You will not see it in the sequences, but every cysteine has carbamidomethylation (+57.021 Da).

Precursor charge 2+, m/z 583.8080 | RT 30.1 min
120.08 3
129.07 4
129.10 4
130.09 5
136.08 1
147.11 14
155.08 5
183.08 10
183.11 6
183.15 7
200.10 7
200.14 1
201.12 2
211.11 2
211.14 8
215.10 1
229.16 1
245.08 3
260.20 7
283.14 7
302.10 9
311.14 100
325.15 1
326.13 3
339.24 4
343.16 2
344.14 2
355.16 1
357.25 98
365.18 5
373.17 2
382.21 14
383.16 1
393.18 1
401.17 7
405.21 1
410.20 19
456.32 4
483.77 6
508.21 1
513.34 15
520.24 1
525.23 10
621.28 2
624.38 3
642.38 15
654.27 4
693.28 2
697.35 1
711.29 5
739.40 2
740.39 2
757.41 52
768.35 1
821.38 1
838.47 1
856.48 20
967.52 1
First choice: [Gln->pyro-Glu]-QAQVDEGVPLK (prob. 99%)
Mods: cyclisation to pyroglutamate on the N-terminus
Molecular formula: C51H83N13O18
Theoretical neutral mass: 1165.5979 Da
Share of listed intensity explained: 92%
Backbone bonds with an ion: 9 of 10
Annotation: 311.14 -> b3, 357.25 -> y3, 757.41 -> y7, 856.48 -> y8, 410.20 -> b4, 513.34 -> y5, 642.38 -> y6, 382.21 -> a4, 147.11 -> y1, 525.23 -> b5, 183.08 -> b2, 302.10 -> int(DEG), 211.14 -> int(PL), 200.10 -> int(AQ), 183.15 -> int(PL-CO), 283.14 -> a3, 260.20 -> y2, 401.17 -> int(VDEG), 483.77 -> y9-H2O++, 711.29 -> b7, 130.09 -> y1-NH3, 155.08 -> a2, 129.10 -> y1-H2O, 654.27 -> b6, 456.32 -> y4, 339.24 -> y3-H2O, 624.38 -> y6-H2O, 245.08 -> int(DE), 326.13 -> int(VDE-H2O), 343.16 -> int(QVD), 739.40 -> y7-H2O, 344.14 -> int(VDE), 693.28 -> b7-H2O, 967.52 -> y9-NH3, 508.21 -> b5-NH3, 215.10 -> int(VD), 838.47 -> y8-H2O, 393.18 -> b4-NH3

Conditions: The sample under study is from Homo sapiens. The protein sample was treated with trypsin for digestion. Acquired with HCD fragmentation.